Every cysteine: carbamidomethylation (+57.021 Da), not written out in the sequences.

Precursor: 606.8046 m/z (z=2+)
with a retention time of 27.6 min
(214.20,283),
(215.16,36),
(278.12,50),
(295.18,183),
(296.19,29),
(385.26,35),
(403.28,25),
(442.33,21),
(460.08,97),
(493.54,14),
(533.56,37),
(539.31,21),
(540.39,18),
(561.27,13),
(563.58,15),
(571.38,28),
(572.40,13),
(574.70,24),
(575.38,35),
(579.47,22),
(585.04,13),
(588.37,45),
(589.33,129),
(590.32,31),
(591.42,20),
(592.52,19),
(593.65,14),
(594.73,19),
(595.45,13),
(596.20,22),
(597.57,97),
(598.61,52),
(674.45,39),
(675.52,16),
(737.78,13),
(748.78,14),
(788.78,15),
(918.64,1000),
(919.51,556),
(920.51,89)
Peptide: FM(ox)PFGNVVSAK (confidence 30%)
Annotation: b2-17 278.12, b2 295.18, y9^2 460.08, y10^2 533.56, b4 539.31, b5 596.20, p-18^2 597.57, y7 674.45, y7+i 675.52, y9 918.64, y9+i 919.51

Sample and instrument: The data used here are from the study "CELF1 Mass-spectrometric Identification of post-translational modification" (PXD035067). The specimen is from Homo sapiens. The sample: strain: MCF-10A; material: cells, GFP-CELF1 immunoprecipitate gel band; genotype: overexpression of GFP-tagged wild-type CELF1; extract: trypsin digest. Cleaved with trypsin. Spectra from Orbitrap Fusion Lumos, fragmentation method CID. Fragment masses are of low resolution, good to about 0.5 m/z.